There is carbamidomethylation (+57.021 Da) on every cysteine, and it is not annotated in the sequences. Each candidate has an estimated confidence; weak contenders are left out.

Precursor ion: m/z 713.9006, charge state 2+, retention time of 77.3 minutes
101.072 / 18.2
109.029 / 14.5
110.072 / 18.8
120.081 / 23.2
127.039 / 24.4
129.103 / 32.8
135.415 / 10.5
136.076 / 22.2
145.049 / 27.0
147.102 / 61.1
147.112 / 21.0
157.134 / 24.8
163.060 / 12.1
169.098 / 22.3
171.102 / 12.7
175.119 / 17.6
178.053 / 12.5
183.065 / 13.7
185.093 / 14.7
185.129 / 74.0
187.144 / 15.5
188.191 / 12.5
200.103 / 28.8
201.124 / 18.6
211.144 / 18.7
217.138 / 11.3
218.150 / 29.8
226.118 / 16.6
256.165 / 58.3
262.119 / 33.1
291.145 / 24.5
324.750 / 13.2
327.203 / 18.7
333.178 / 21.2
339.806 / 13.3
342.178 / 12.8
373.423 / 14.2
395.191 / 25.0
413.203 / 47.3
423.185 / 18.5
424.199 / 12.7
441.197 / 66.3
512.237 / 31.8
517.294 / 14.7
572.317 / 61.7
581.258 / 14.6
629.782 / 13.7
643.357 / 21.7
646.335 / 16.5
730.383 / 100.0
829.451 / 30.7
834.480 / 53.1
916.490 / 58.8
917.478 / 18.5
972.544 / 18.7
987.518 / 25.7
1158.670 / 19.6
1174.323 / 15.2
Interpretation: LAAAQGAVVEALN[Deamidated]AK
Probability: 0.99
Modifications: deamidation on N13 | Calculated monoisotopic mass: 1425.7827 Da | Share of listed intensity explained: 25% | Bonds covered: 9 of 14 | Taxon: Chlamydomonas reinhardtii | Order not shown by the fragments: L1-A2, G6-V9, A11-L12
Peak annotations:
- immonium Q, 101.072
- y1-H2O, 129.103
- y1, 147.112
- a2, 157.134
- b2, 185.129
- y2-NH3, 201.124
- y2, 218.150
- b3, 256.165
- b4, 327.203
- y3, 333.178
- internal-AAAQ, 342.178
- y5, 517.294
- y6, 646.335
- y10, 972.544

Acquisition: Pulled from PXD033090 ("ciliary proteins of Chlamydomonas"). The sample material stems from Chlamydomonas reinhardtii. Sample conditions: strain: 21gr (CC-1690, mt+); genotype: wild type; material: cilia. The enzyme used for digestion was trypsin. Instrument used: Q Exactive HF. Fragmentation used: HCD.